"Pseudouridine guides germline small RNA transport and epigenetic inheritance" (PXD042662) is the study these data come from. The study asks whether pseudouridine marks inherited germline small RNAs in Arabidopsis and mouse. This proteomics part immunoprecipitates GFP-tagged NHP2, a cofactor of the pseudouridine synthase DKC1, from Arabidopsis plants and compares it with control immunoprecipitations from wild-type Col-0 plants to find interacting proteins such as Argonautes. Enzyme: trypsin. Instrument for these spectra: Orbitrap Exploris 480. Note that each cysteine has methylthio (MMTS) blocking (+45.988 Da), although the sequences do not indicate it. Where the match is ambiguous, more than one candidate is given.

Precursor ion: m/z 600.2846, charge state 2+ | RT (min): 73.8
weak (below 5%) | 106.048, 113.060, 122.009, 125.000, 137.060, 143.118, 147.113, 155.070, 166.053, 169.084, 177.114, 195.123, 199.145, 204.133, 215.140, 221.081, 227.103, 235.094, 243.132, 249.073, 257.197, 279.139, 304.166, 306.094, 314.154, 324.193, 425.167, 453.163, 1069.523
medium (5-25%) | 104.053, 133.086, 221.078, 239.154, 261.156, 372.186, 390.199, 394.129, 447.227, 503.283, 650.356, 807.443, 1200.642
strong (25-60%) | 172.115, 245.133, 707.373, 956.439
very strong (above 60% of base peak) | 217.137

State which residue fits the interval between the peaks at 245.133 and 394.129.
It works out to 148.996, which fits cysteine (C) with methylthio (MMTS) blocking (residue mass 148.997).

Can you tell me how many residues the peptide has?
The peptide is 11 residues long.

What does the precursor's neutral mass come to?
The calculation (m/z − 1.00728) × 2 returns 1198.555 Da.

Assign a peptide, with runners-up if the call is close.
1. MICVGFLEGGK (confident, 99%)

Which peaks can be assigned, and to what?
mz,ion
217.137,a2
707.373,y7
245.133,b2
104.053,M immonium
261.156,y3
390.199,y4
503.283,y5
221.078,int(CV-CO)
650.356,y6
394.129,b3
372.186,y4-H2O
447.227,int(GFLE)
306.094,int(CVG)
453.163,int(CVGF)
204.133,y2
147.113,y1
249.073,int(CV)
304.166,int(VGF)

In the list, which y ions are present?
y1, y2, y3, y4, y5, y6 and y7.

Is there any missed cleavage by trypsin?
The peptide contains none.